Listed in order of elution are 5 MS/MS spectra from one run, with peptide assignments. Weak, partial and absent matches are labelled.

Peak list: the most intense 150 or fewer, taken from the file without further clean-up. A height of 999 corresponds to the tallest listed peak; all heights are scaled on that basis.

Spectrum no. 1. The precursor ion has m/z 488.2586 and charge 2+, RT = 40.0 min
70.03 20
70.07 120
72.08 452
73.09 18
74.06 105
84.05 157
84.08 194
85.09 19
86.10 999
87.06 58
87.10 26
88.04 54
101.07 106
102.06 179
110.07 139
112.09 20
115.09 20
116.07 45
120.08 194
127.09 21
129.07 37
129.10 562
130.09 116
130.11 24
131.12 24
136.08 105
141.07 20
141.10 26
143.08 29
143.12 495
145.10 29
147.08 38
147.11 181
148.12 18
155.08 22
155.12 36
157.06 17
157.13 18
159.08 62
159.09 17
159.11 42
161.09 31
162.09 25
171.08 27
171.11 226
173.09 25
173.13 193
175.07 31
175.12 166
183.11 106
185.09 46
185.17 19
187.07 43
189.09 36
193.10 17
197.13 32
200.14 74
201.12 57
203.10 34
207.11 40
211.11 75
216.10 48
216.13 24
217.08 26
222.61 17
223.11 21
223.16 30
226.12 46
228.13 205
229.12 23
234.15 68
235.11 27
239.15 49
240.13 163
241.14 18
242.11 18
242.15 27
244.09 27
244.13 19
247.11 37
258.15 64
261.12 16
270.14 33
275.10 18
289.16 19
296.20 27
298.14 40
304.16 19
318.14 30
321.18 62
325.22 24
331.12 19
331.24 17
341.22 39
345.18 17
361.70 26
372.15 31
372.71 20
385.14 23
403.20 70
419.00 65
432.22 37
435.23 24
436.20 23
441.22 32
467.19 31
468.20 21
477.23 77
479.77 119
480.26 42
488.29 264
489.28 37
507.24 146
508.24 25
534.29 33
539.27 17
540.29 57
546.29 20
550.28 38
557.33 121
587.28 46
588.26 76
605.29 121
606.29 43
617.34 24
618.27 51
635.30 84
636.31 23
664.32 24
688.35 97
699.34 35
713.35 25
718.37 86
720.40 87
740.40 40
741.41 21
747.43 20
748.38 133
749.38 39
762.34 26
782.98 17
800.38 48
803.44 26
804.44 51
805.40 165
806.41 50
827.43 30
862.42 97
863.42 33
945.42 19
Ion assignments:
84.05 immonium Q-NH3
84.08 immonium K-NH3
85.09 immonium K-NH3 M+1
86.10 immonium L/I
87.06 immonium N
87.10 immonium L/I M+1
88.04 immonium D
101.07 immonium Q
129.10 y(1)-H2O+
130.09 y(1)-NH3+
130.11 y(1)-H2O+ M+1
147.11 y(1)+
148.12 y(1)+ M+1
200.14 a(2)+
211.11 b(2)-NH3+
216.13 y(2)-H2O+
228.13 b(2)+
234.15 y(2)+
321.18 y(3)+
341.22 b(3)+
507.24 y(5)+
508.24 y(5)+ M+1
618.27 y(6)-NH3+
635.30 y(6)+
748.38 y(7)+
749.38 y(7)+ M+1
862.42 y(8)+
863.42 y(8)+ M+1
Possible sequences: {"LNLQADSSK": "95%"}
Calculated monoisotopic mass: 974.5033 Da
Precursor mass error: -0.6 ppm
Intensity explained: 35%

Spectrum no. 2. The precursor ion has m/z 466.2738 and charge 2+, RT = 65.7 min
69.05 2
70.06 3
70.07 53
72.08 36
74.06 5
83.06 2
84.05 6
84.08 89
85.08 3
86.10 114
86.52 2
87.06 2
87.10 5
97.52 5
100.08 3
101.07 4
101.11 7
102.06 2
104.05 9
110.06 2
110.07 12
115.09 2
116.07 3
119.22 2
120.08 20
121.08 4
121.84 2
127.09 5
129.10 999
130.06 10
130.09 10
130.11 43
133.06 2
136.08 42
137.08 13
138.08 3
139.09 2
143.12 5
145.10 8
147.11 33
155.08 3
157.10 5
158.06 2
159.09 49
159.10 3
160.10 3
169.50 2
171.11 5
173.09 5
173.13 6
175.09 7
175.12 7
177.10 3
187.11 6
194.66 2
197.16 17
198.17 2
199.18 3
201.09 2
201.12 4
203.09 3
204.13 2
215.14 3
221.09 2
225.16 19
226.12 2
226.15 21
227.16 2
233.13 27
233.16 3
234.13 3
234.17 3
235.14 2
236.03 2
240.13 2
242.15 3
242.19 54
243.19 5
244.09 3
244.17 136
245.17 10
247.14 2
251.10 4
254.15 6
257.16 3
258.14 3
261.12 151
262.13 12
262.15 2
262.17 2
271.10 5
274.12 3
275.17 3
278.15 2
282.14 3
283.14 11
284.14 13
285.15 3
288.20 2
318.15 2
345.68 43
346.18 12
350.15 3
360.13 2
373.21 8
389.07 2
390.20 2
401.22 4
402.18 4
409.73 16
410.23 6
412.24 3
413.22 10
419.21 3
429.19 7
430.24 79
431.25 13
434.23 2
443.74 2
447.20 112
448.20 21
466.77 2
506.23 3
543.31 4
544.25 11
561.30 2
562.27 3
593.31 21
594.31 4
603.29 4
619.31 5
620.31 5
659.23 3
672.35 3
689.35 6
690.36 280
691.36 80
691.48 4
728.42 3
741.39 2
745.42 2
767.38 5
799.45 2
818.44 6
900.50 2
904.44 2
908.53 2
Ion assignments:
70.07 immonium P
84.08 immonium K-NH3
85.08 immonium K-NH3 M+1
86.10 immonium L/I
87.10 immonium L/I M+1
101.11 immonium K
129.10 y(1)-H2O+
130.09 y(1)-NH3+
130.11 y(1)-H2O+ M+1
136.08 immonium Y
137.08 immonium Y M+1
138.08 immonium Y M+2
147.11 y(1)+
159.09 immonium W
160.10 immonium W M+1
225.16 b(2)-NH3+
226.15 y(2)-H2O+
227.16 y(2)-H2O+ M+1
242.19 b(2)+
243.19 b(2)+ M+1
244.17 y(2)+
245.17 y(2)+ M+1
345.68 y(5)++
346.18 y(5)++ M+1
401.22 y(6)-NH3++
409.73 y(6)++
410.23 y(6)++ M+1
412.24 y(3)-H2O+
413.22 y(3)-NH3+
430.24 y(3)+
431.25 y(3)+ M+1
447.20 int PYW
448.20 int PYW M+1
544.25 int PYWP
593.31 y(4)+
594.31 y(4)+ M+1
690.36 y(5)+
691.36 y(5)+ M+1
Possible sequences: {"LKPYWPK": "90%"}
Calculated monoisotopic mass: 930.5327 Da
Precursor mass error: +0.3 ppm
Intensity explained: 79%

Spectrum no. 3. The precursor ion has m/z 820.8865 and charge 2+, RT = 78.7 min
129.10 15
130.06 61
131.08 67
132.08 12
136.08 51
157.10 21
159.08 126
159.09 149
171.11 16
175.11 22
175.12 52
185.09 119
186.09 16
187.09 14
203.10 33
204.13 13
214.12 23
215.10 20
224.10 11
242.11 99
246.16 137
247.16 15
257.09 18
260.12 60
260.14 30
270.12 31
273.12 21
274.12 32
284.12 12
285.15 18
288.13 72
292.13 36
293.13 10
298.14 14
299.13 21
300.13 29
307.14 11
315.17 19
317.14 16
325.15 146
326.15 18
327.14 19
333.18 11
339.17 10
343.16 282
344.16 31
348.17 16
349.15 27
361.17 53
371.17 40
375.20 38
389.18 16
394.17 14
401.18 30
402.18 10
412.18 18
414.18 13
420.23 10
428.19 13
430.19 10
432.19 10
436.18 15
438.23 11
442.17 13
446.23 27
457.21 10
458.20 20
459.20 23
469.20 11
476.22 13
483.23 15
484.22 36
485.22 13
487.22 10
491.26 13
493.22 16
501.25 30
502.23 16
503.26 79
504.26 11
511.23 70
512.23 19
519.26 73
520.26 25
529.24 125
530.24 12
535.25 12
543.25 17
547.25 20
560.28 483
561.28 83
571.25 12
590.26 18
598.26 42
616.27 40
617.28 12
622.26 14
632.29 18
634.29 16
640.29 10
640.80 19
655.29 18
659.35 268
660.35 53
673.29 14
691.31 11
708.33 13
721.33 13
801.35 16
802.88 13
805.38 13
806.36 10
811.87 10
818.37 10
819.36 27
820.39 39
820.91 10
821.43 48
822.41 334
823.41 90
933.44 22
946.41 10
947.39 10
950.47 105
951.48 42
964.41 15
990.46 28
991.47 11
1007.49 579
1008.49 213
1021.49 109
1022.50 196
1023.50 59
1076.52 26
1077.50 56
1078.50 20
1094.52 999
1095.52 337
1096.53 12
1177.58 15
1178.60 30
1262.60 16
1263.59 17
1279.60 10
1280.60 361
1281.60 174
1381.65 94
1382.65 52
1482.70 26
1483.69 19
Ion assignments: no assignments
Possible sequences: unidentified

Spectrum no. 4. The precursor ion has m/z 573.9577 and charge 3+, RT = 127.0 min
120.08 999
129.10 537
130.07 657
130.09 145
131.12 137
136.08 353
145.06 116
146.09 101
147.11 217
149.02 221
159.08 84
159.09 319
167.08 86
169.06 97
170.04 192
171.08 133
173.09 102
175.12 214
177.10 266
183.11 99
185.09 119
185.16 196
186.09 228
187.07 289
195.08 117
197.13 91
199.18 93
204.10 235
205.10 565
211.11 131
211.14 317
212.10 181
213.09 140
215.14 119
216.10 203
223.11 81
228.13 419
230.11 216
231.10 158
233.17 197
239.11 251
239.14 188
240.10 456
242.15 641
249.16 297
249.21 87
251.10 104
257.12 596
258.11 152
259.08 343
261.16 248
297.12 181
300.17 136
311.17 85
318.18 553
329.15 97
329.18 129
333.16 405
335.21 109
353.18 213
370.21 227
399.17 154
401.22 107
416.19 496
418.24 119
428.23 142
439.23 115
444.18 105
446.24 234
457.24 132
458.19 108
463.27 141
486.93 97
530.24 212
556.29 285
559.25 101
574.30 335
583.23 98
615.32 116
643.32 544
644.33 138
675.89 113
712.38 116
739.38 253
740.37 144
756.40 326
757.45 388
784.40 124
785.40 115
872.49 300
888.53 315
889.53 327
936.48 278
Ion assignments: no assignments
Possible sequences: unassigned

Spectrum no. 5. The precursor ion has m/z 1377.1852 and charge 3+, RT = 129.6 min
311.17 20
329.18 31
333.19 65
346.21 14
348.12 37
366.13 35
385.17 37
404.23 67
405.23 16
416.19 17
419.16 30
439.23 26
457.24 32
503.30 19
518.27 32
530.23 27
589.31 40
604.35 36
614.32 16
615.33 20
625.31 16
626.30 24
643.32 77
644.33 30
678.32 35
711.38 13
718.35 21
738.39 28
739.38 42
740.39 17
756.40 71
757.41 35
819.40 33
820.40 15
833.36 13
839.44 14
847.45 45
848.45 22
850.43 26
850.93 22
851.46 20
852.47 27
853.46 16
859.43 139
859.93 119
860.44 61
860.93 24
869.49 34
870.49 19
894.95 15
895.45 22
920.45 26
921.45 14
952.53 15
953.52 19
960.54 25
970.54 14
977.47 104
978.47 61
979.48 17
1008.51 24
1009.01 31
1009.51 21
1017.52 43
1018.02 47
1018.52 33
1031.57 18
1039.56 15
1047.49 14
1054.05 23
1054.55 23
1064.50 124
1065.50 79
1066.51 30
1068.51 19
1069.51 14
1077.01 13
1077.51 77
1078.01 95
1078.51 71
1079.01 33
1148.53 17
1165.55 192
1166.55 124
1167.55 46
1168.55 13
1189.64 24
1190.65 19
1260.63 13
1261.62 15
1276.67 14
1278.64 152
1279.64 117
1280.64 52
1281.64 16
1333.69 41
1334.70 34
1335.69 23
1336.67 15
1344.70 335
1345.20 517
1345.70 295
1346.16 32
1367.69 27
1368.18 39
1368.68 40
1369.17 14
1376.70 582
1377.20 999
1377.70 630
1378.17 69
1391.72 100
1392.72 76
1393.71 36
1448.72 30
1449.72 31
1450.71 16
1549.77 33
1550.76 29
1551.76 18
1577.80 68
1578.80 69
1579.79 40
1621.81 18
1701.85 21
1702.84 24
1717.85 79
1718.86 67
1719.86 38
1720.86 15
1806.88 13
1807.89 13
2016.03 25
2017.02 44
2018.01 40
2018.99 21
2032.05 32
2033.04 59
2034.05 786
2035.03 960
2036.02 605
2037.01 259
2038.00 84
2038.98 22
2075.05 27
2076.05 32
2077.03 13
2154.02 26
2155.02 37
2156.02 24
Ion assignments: no assignments
Possible sequences: no confident match

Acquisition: Sample: Arabidopsis thaliana. Conditions of this sample: material: seedlings; time: 8 days growth, 6 h biotin labelling; medium: liquid medium; extract: streptavidin-purified biotinylated proteins, on-bead trypsin digest. Proteolytic enzyme: trypsin. MS/MS acquired on Q Exactive Plus.